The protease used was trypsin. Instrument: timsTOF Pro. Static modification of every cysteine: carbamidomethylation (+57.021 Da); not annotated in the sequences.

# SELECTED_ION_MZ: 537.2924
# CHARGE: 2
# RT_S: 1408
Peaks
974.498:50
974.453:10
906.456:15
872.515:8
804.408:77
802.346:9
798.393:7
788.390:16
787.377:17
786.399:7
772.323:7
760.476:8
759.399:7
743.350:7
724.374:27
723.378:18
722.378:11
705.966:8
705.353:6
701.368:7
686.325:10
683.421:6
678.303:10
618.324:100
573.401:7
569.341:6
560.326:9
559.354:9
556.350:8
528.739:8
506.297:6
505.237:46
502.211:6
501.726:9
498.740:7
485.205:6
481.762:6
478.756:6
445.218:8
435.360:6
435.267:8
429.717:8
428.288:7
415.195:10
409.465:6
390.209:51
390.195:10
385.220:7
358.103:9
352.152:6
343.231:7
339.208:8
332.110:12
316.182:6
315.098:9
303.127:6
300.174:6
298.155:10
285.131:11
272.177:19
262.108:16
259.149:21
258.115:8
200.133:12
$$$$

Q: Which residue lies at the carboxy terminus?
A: Arginine [R].

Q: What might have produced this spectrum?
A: VGLWIDAGSR
Reliability: secure, 99%
Alternatives: none

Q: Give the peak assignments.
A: 390.209: y4; 505.237: y5; 618.324: y6; 804.408: y7; 974.498: y9; 569.341: b5; 786.399: y7-H2O; 787.377: y7-NH3; 478.756: y9-H2O++; 415.195: int. WID

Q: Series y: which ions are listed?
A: y4, y5, y6, y7 and y9.

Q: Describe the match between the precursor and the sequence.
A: The calculated m/z is 537.2905, so the error is +3.4 ppm.

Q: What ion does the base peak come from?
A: The peak at m/z 618.324 comes from y6, that is, the last 6 residues (IDAGSR), charge 1+.